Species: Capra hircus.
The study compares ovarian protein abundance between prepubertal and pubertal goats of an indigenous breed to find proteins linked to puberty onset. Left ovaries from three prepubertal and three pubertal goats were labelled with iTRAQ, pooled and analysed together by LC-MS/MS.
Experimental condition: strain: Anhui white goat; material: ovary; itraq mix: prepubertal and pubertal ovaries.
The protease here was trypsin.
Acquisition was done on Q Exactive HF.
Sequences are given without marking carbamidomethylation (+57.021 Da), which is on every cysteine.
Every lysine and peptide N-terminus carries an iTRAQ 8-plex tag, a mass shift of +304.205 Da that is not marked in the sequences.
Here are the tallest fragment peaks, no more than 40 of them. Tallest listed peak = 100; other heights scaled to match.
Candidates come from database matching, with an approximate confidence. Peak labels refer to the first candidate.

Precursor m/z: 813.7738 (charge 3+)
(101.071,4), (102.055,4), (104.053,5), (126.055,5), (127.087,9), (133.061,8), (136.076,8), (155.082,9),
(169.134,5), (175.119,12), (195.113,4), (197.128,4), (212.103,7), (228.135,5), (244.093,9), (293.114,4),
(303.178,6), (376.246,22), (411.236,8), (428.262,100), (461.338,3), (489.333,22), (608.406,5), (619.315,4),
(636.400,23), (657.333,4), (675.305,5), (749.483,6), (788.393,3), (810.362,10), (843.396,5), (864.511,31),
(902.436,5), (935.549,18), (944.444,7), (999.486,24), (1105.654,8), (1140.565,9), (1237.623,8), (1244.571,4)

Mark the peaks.
y1 = 175.119; y4 = 428.262; y7 = 657.333; y9 = 843.396; y10 = 944.444; y12 = 1140.565; y13 = 1237.623; y13 2+ = 619.315; b1 = 376.246; b2 = 489.333; b3 = 636.400; b4 = 749.483; b5 = 864.511; b6 = 935.549; b8 = 1105.654; y4-NH3 = 411.236; a2 = 461.338; a3 = 608.406; internal GP-CO = 127.087; internal GP = 155.082; internal PV-CO = 169.134; internal PP = 195.113; internal PV = 197.128; internal GEG = 244.093; immonium E = 102.055

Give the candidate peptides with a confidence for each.
ALFLDALGPPPVTGEGGDPGVR
Certainty: confident

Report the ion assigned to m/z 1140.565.
The peak at m/z 1140.565 belongs to y12, i.e. the last 12 residues (PVTGEGGDPGVR), charge 1+.